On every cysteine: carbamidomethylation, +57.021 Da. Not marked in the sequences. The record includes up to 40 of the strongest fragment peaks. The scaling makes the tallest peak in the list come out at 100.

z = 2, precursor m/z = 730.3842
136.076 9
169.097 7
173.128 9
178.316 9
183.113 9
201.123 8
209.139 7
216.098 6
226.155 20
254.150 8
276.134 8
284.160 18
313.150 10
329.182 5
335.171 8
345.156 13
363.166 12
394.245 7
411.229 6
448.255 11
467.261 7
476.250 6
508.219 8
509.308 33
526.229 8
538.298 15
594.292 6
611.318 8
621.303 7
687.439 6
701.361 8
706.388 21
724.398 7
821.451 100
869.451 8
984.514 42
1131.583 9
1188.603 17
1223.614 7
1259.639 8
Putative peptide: LSAGFYPSQPKPAP (high)
Modifications: none
Formula: C69H102N16O19
Theoretical neutral mass: 1458.7507 Da
Error: +2.1 ppm
Intensity explained: 80%
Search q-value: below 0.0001
Stretches of unproven order: L1-S2, S8-Q9, P10-K11, P12-P14
What each peak is:
136.076 imm(Y)
169.097 y2-H2O
173.128 a2
183.113 b2-H2O
201.123 b2
216.098 internal SQ
226.155 internal PK
254.150 b3-H2O
276.134 internal AGF
284.160 y3
313.150 internal PSQ
329.182 b4
363.166 internal SAGF
394.245 y4-H2O
411.229 y8++
448.255 a5
476.250 b5
509.308 y5
538.298 internal PSQPK
621.303 b6-H2O
706.388 y7-H2O
724.398 y7
821.451 y8
984.514 y9
1131.583 y10
1188.603 y11
1259.639 y12

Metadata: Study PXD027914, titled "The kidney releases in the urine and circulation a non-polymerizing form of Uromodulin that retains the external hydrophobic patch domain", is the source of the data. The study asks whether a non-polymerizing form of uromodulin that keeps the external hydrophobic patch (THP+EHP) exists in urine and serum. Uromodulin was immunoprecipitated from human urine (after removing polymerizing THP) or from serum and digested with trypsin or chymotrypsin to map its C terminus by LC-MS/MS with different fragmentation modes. Experimental condition: organism: Homo sapiens; method: Orbitrap Fusion Lumos, trypsin digest, EThcD. Protease for the digest: trypsin. Fragmentation type: HCD.